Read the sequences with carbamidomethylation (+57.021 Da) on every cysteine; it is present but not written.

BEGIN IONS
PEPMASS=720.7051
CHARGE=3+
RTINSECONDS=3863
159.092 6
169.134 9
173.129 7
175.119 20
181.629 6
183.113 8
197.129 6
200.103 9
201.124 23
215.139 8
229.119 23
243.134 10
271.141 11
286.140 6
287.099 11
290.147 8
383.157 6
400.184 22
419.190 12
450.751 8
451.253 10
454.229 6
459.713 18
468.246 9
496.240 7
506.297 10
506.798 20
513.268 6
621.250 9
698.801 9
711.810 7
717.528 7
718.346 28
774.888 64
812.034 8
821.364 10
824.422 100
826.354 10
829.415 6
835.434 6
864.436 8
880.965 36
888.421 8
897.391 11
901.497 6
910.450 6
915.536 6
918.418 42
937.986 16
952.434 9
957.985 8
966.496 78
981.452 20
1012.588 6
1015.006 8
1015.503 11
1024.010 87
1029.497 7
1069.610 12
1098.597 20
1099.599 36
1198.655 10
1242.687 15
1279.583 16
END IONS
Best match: IDGNLVIRPYTPVTSDEDR
Confidence: 0.99
Also possible: none found
PTMs: none
Mass error: +3.5 ppm
Share of listed intensity explained: 67%
Bonds covered: 14 of 18
Protein: NADH-cytochrome b5 reductase (LOC100752211, G3H3L4)
Residues: 89-107
Order taken from the database: P9-T11, V13-T14, S15-D16
Identified fragments: 824.422 (y(14)++) | 1024.010 (y(18)++) | 966.496 (y(17)++) | 774.888 (y(13)++) | 918.418 (y(8)) | 880.965 (y(15)++) | 718.346 (y(12)++) | 201.124 (a(2)) | 229.119 (b(2)) | 400.184 (b(4)) | 175.119 (y(1)) | 459.713 (y(8)++) | 1279.583 (y(11)) | 937.986 (y(16)++) | 1242.687 (b(11)) | 419.190 (y(3)) | 1015.503 (y(18)-NH3++) | 287.099 (DGN internal) | 821.364 (y(7)) | 621.250 (y(5)) | 169.134 (PV-CO internal) | 957.985 (y(17)-NH3++) | 290.147 (y(2)) | 1015.006 (y(18)-H2O++) | 496.240 (b(5)-NH3) | 197.129 (PV internal) | 513.268 (b(5)) | 286.140 (b(3)) | 383.157 (b(4)-NH3)

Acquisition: The sample comes from Cricetulus griseus. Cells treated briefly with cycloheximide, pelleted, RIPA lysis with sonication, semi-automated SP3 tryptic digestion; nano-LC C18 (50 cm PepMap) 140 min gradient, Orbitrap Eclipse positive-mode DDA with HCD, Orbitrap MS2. Experimental condition: strain: CHO-K1GS (non-antibody producing); material: cell pellet; medium: CD FortiCHO with 4 mM L-glutamine; treatment: cycloheximide before harvest; dose: 100 µg/ml for 5 min; time: 96 h (exponential phase). The digestion used trypsin. The peptide ions were fragmented by HCD; the mass spectrometer was Orbitrap Eclipse.